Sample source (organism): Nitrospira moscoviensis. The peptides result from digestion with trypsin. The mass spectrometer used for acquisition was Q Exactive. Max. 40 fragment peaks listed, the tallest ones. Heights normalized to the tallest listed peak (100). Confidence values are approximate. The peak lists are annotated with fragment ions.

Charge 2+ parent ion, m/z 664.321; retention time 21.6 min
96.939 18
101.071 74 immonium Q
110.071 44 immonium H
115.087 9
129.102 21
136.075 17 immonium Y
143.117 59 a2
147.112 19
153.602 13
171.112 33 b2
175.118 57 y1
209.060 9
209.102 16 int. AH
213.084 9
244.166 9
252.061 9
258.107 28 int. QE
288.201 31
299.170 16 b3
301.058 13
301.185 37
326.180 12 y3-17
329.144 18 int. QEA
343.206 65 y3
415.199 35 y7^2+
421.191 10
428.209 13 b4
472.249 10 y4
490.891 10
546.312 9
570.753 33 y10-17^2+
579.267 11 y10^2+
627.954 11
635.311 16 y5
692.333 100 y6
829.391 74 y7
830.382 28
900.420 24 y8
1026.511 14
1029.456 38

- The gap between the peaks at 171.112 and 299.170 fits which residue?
  The peaks are 128.058 apart, matching glutamine (Q) with residue mass 128.059.

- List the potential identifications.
  GLQEAHGYEPAR
Certainty: 0.99

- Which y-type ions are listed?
  y1, y3, y4, y5, y6, y7, y8 and y10.